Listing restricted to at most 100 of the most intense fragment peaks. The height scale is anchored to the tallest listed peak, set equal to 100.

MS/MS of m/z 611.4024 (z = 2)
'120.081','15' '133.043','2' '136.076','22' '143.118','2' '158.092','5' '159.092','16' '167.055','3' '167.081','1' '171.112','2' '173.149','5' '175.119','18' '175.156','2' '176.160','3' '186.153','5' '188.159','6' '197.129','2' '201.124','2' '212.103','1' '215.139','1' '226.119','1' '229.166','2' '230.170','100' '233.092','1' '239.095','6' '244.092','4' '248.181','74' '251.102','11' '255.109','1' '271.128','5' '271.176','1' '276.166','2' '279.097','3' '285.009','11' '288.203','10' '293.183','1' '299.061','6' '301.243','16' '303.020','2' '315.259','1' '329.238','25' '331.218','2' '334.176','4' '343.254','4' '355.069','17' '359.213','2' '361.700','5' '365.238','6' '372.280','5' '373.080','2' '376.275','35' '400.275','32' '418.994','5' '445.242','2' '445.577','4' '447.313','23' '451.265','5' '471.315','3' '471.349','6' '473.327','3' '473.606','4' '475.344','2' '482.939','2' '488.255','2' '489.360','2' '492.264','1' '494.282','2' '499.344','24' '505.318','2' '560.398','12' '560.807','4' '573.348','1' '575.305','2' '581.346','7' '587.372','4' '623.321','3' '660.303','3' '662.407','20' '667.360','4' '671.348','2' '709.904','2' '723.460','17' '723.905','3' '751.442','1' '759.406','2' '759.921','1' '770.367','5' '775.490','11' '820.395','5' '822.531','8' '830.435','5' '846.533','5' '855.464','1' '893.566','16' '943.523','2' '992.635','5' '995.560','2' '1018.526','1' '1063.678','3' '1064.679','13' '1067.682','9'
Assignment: (tmt)-VAVYIAK(tmt)
ID confidence: 99%
Modified residues: a TMT 6/10/11-plex tag on the N-terminus and a TMT 6/10/11-plex tag on K7
Molecular formula: C53[13C]8H102N10[15N]2O13
Theoretical neutral mass: 1220.7898 Da
Error: +0.3 ppm
Bonds covered: 6 of 6
From protein: Interferon-induced helicase C domain-containing protein 1 (IFIH1, Q9BYX4)
Protein positions: 338-344
Neutral mass: 1220.790 Da
Residues the ladder does not order: none
Ion assignments: 376.275 y1, 447.313 y2, 560.398 y3, 723.460 y4, 822.531 y5, 893.566 y6, 329.238 b1, 400.275 b2, 499.344 b3, 662.407 b4, 775.490 b5, 846.533 b6, 301.243 a1, 372.280 a2, 471.349 a3, 334.176 int(AVY), 136.076 imm(Y), 230.170 cleaved tag

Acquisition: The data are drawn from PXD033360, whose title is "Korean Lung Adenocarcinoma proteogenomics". Sample species: Homo sapiens. Sample conditions: material: lung tissue; clinical group: never-smoker lung adenocarcinoma without EGFR or ALK alteration; extract: tryptic peptides, high-pH reversed-phase fraction, global proteome; fraction: 1. Protein digestion was performed with trypsin. Mass spectrometer: Q Exactive. Fragmentation method: HCD.